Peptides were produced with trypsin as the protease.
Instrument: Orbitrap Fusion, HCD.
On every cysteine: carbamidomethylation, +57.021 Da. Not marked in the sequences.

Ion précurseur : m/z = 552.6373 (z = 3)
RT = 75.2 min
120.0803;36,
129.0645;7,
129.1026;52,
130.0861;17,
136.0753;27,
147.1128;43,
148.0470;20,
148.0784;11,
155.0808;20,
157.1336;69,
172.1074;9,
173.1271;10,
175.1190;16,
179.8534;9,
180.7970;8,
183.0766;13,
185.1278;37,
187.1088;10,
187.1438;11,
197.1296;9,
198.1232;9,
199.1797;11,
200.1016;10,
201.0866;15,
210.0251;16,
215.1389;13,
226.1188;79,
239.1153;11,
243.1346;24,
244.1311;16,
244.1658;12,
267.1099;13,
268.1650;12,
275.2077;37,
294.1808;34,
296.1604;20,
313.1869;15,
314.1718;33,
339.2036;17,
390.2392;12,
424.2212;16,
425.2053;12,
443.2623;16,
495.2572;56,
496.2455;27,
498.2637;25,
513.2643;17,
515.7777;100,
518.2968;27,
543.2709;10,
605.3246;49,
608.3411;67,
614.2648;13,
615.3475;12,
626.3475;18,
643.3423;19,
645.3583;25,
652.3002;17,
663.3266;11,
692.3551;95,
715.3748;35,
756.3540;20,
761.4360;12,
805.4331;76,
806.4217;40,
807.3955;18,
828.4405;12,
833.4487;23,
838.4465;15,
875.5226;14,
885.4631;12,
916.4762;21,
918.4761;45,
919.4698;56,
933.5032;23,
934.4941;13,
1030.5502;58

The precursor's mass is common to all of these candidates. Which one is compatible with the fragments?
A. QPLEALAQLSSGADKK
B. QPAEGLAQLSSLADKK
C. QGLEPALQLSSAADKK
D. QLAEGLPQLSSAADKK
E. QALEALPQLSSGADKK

QALEALPQLSSGADKK, listed as E.

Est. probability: 0.99
Interpreted peaks:
| m/z | ion |
|---|---|
| 129.06 | internal GA |
| 129.10 | y1-H2O |
| 130.09 | y1-NH3 |
| 147.11 | y1 |
| 157.13 | internal AL-CO |
| 172.11 | a2 |
| 183.08 | b2-NH3 |
| 185.13 | internal AL |
| 187.11 | y3-NH3++ |
| 198.12 | internal PQ-CO |
| 200.10 | b2 |
| 201.09 | internal EA |
| 215.14 | internal LE-CO |
| 226.12 | internal PQ |
| 243.13 | internal LE |
| 244.13 | internal DK |
| 275.21 | y2 |
| 296.16 | b3-NH3 |
| 313.19 | b3 |
| 314.17 | internal ALE |
| 339.20 | internal LPQ |
| 390.24 | y3 |
| 424.22 | b4-H2O |
| 425.21 | b4-NH3 |
| 443.26 | y4-H2O |
| 495.26 | b5-H2O |
| 496.25 | b5-NH3 |
| 513.26 | b5 |
| 515.78 | y10++ |
| 518.30 | y5 |
| 605.32 | y6 |
| 608.34 | b6-H2O |
| 626.35 | b6 |
| 692.36 | y7 |
| 805.43 | y8 |
| 833.45 | b8-H2O |
| 916.48 | y9-NH3 |
| 933.50 | y9 |
| 1030.55 | y10 |